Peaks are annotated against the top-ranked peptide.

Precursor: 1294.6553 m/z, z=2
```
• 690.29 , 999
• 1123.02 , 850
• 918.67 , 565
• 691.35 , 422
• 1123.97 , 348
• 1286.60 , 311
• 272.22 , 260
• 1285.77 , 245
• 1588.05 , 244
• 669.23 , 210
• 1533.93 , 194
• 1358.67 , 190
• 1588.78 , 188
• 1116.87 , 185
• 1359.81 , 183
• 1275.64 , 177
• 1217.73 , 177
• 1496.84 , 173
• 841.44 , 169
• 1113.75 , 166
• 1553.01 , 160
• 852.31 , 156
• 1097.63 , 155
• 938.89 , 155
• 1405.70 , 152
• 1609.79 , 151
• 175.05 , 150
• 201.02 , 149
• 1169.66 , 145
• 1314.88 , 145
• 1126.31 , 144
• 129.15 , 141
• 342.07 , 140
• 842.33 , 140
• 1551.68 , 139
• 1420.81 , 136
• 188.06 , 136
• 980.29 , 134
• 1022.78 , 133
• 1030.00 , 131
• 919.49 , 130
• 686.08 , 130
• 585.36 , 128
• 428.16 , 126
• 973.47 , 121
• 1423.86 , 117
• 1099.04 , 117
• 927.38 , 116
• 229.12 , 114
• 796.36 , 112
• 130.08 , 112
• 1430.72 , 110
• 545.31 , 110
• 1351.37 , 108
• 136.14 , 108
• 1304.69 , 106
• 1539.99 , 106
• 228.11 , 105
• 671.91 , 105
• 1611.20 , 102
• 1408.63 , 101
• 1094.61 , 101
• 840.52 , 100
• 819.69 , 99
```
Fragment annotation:
175.05 y1
272.22 y2
669.23 y5
841.44 y7
1358.67 y12
1022.78 y18(2+)
545.31 b6
852.31 b9
980.29 b10
1285.77 prec-H2O(2+)
1286.60 prec-NH3(2+)
1359.81 y12 isotope
Match: SAVASEVAHQLHAAFLDGDFLHPR
P(correct): 0.90
PTMs: none
Precursor error: +1.1 ppm
Matched intensity: 19%
Cleavages seen: 8 of 23
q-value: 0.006
Neutral mass: 2587.296 Da

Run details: Enzyme used for proteolysis: trypsin. Fragment spectra were generated by HCD and measured on Orbitrap Fusion. Fragment tolerance: 0.5 m/z.